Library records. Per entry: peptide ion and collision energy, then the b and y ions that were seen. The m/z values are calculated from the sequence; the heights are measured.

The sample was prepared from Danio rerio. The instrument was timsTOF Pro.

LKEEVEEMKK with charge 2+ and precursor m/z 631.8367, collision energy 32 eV
242.186/540 "b2", 275.208/483 "y2", 371.229/764 "b3", 406.248/1000 "y3", 500.271/438 "b4"
535.291/607 "y4", 599.340/674 "b5", 664.333/674 "y5", 728.383/101 "b6", 763.402/854 "y6"
857.425/371 "b7", 892.444/674 "y7", 988.466/101 "b8", 1021.487/652 "y8"

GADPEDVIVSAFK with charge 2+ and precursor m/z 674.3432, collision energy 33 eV
244.093/139 "b3", 294.181/288 "y2", 341.146/139 "b4", 365.218/197 "y3", 452.250/689 "y4"
470.188/199 "b5", 551.319/479 "y5", 585.215/101 "b6", 664.403/1000 "y6", 684.284/241 "b7"
763.471/488 "y7", 797.368/116 "b8", 878.498/930 "y8", 896.436/46 "b9", 983.468/17 "b10"
1007.541/406 "y9", 1054.505/37 "b11", 1104.594/502 "y10", 1201.573/19 "b12", 1219.620/100 "y11"

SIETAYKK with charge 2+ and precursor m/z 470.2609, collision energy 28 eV
275.208/211 "y2", 330.166/260 "b3", 438.271/260 "y3", 509.308/472 "y4", 610.356/726 "y5"
739.398/1000 "y6", 793.409/218 "b7"

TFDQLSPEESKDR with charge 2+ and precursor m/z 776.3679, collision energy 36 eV
249.123/283 "b2", 290.146/495 "y2", 364.150/505 "b3", 418.241/147 "y3", 492.209/1000 "b4"
505.273/293 "y4", 605.293/337 "b5", 634.315/130 "y5", 692.325/245 "b6", 763.358/201 "y6"
860.411/408 "y7", 947.443/571 "y8", 1060.527/375 "y9", 1188.585/125 "y10", 1303.612/125 "y11"

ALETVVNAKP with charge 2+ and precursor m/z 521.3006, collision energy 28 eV
244.166/354 "y2", 314.171/146 "b3", 315.203/375 "y3", 415.219/729 "b4", 429.246/542 "y4"
514.287/531 "b5", 528.314/1000 "y5", 613.356/427 "b6", 627.382/625 "y6", 727.398/417 "b7"
728.430/583 "y7", 798.436/229 "b8", 857.473/490 "y8"

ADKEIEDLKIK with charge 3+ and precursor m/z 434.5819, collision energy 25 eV
251.192/891 "y4^2", 260.197/438 "y2", 308.705/367 "y5^2", 315.166/86 "b3", 343.671/406 "b6^2"
388.292/891 "y3", 429.768/461 "y7^2", 444.209/867 "b4", 494.290/211 "y8^2", 501.376/492 "y4"
557.293/648 "b5", 558.337/406 "y9^2", 615.851/391 "y10^2", 616.403/1000 "y5", 686.336/234 "b6"
745.445/156 "y6", 801.362/242 "b7", 858.529/117 "y7", 914.447/164 "b8", 987.572/78 "y8"
1042.542/94 "b9"

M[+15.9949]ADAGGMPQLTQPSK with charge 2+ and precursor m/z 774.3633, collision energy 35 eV
219.080/270 "b2", 331.198/1000 "y3", 334.107/320 "b3", 405.144/730 "b4", 459.256/300 "y4"
462.165/500 "b5", 519.187/700 "b6", 560.304/200 "y5", 650.227/430 "b7", 673.388/410 "y6"
801.446/90 "y7", 875.339/180 "b9", 898.499/480 "y8", 988.423/410 "b10", 1029.540/610 "y9"
1086.561/250 "y10", 1143.583/340 "y11", 1214.620/100 "y12", 1329.647/450 "y13"

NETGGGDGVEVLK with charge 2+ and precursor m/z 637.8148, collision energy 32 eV
244.093/651 "b2", 260.197/698 "y2", 345.140/1000 "b3", 359.265/667 "y3", 402.162/397 "b4"
459.183/333 "b5", 488.308/667 "y4", 516.205/714 "b6", 587.376/619 "y5", 644.398/143 "y6"
759.425/286 "y7", 816.446/444 "y8", 873.468/746 "y9", 930.489/460 "y10", 1031.537/825 "y11"

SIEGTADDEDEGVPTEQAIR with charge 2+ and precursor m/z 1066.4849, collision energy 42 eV
288.203/740 "y2", 330.166/420 "b3", 359.240/560 "y3", 387.187/350 "b4", 487.299/820 "y4"
488.235/240 "b5", 559.272/450 "b6", 616.341/460 "y5", 674.299/220 "b7", 717.389/550 "y6"
789.326/410 "b8", 814.442/1000 "y7", 913.510/90 "y8", 918.369/220 "b9", 970.532/300 "y9"
1033.396/420 "b10", 1099.574/190 "y10", 1162.438/220 "b11", 1214.601/130 "y11", 1318.528/100 "b13"
1415.581/100 "b14"

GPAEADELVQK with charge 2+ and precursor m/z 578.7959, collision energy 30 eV
275.171/573 "y2", 355.161/626 "b4", 374.240/867 "y3", 426.198/453 "b5", 487.324/1000 "y4"
541.225/520 "b6", 616.366/373 "y5", 670.268/120 "b7", 731.393/733 "y6", 783.352/147 "b8"
802.430/320 "y7", 882.420/653 "b9", 931.473/240 "y8", 1002.510/120 "y9"

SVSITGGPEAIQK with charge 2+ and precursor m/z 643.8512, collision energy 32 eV
274.140/289 "b3", 275.171/199 "y2", 387.224/179 "b4", 388.255/279 "y3", 459.293/254 "y4"
488.271/269 "b5", 545.293/234 "b6", 588.335/139 "y5", 685.388/293 "y6", 699.367/55 "b8"
742.409/458 "y7", 799.431/826 "y8", 899.447/124 "b10", 900.479/1000 "y9", 1012.531/139 "b11"
1013.563/279 "y10", 1100.595/249 "y11", 1199.663/209 "y12"

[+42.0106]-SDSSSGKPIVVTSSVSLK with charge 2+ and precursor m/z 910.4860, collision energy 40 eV
260.197/875 "y2", 332.109/469 "b3", 347.229/422 "y3", 419.141/656 "b4", 506.173/656 "b5"
533.329/438 "y5", 563.194/312 "b6", 620.361/766 "y6", 691.289/594 "b7", 721.409/1000 "y7"
788.342/672 "b8", 820.477/141 "y8", 901.426/203 "b9", 919.546/328 "y9", 1032.630/484 "y10"
1099.563/703 "b11", 1129.683/562 "y11", 1314.799/141 "y13"

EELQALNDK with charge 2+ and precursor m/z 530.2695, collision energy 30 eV
262.140/336 "y2", 376.183/92 "y3", 489.267/328 "y4", 500.235/294 "b4", 560.304/1000 "y5"
688.362/378 "y6", 801.446/588 "y7", 930.489/177 "y8"

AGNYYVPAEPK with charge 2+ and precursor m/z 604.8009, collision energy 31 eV
243.109/180 "b3", 244.166/440 "y2", 406.172/167 "b4", 444.245/60 "y4", 541.298/293 "y5"
569.235/200 "b5", 640.366/227 "y6", 668.304/140 "b6", 803.430/1000 "y7", 966.493/173 "y8"
1080.536/160 "y9"